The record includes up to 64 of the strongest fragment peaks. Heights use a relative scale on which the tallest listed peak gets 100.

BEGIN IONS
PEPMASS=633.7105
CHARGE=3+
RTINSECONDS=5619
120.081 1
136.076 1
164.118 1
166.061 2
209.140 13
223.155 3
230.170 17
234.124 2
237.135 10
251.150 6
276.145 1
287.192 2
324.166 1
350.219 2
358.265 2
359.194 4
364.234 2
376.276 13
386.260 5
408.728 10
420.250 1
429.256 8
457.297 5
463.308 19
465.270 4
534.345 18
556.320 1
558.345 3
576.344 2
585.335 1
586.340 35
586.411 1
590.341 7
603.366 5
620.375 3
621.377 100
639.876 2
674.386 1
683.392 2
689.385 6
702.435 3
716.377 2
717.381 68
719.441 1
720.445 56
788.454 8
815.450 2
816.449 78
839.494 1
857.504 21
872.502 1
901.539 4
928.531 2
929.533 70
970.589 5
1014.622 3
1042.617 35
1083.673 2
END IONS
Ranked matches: {"(tmt)-GVAEMVLLHVSASK(tmt)": 0.99}
Modified residues: a TMT 6/10/11-plex tag on the N-terminus and a TMT 6/10/11-plex tag on K14 | Formula: C79[13C]8H149N19[15N]2O23S | Calculated monoisotopic mass: 1898.1065 Da | Error: +1.7 ppm | Intensity explained: 94% | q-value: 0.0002 | Species: Drosophila melanogaster | Measured neutral mass: 1898.110 Da
Peak labels: 621.377 -> y4, 816.449 -> b6, 929.533 -> b7, 717.381 -> b5, 720.445 -> y5, 586.340 -> b4, 1042.617 -> b8, 857.504 -> y6, 463.308 -> y2, 534.345 -> y3, 230.170 -> tag ion, 209.140 -> int. HV-CO, 376.276 -> y1, 237.135 -> int. HV, 429.256 -> y6++, 788.454 -> a6, 590.341 -> b9++, 251.150 -> int. LH, 689.385 -> a5, 457.297 -> b3, 970.589 -> y7, 386.260 -> b2, 603.366 -> y4-H2O, 901.539 -> a7, 223.155 -> y2-H2O++, 1014.622 -> a8, 558.345 -> a4, 702.435 -> y5-H2O, 358.265 -> a2, 350.219 -> int. LHV, 364.234 -> int. LLH, 287.192 -> b1, 1083.673 -> y8, 683.392 -> b11++, 639.876 -> b10++, 674.386 -> b11-H2O++, 420.250 -> y6-H2O++, 324.166 -> int. HVS, 839.494 -> y6-H2O

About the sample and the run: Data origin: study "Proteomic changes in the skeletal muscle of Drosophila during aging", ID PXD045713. Organism of origin: Drosophila melanogaster. The proteins had been digested by trypsin. Spectra were recorded on Orbitrap Fusion using HCD fragmentation.